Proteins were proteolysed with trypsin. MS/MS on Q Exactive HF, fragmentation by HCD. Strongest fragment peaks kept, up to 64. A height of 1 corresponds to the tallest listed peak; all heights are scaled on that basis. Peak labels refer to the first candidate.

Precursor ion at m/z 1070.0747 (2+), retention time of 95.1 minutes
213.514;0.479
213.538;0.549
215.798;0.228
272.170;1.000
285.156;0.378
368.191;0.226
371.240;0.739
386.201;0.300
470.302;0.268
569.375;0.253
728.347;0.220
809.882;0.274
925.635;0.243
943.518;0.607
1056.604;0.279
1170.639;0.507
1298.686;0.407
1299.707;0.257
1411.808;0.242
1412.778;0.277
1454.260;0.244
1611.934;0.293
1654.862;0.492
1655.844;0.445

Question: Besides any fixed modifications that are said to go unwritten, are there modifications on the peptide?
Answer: Yes - acetylation on K3.

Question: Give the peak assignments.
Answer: 272.170 = y2 +PR, 371.240 = y3 +V, 470.302 = y4 +V, 569.375 = y5 +V, 943.518 = y9, 1056.604 = y10 +L, 1170.639 = y11 +N, 1298.686 = y12 +Q, 1411.808 = y13 +L, 1654.862 = y15 +NE, 285.156 = b3 +GGK[+42.0106], 386.201 = b4 +T, 728.347 = b7 +VNE, 368.191 = b4-H2O

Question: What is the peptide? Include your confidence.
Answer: GGK[+42.0106]TVNELQNLSSAEVVVPR, 98%

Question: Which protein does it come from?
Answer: Insulin-like growth factor 2 mRNA-binding protein 3 (IGF2BP3, O00425), residues 506 to 525.

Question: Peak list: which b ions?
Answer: b3, b4 and b7.

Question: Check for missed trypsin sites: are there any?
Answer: No missed cleavages.

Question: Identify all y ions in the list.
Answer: y2, y3, y4, y5, y9, y10, y11, y12, y13 and y15.